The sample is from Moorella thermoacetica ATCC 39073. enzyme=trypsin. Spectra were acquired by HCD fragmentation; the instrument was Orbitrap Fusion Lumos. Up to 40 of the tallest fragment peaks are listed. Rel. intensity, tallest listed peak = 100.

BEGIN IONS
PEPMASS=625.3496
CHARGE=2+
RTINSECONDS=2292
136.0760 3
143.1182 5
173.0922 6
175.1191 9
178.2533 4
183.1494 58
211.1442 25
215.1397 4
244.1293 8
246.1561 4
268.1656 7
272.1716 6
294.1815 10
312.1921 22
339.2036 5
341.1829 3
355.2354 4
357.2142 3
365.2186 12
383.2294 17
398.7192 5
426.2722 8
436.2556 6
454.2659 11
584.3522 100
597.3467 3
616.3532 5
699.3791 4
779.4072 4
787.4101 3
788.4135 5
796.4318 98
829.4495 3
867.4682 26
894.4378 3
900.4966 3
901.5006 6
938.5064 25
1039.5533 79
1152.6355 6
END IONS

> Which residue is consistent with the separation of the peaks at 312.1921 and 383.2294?
A difference of 71.0373 is observed; it matches alanine (A), residue mass 71.0371.

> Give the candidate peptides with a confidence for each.
#1 PITAAPDPVAAAR: 0.99

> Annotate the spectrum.
175.1191,y1+
246.1561,y2+
584.3522,y6+
699.3791,y7+
796.4318,y8+
398.7192,y8++
867.4682,y9+
938.5064,y10+
1039.5533,y11+
1152.6355,y12+
211.1442,b2+
312.1921,b3+
383.2294,b4+
454.2659,b5+
779.4072,y8-NH3+
294.1815,b3-H2O+
365.2186,b4-H2O+
436.2556,b5-H2O+
183.1494,a2+
355.2354,a4+
426.2722,a5+
173.0922,int TA
215.1397,int IT
244.1293,int TAA
268.1656,int PVA
339.2036,int PVAA
341.1829,int TAAP
357.2142,int ITAA

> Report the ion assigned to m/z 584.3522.
At m/z 584.3522 the ion is y6+, which denotes the last 6 residues (PVAAAR), charge 1+.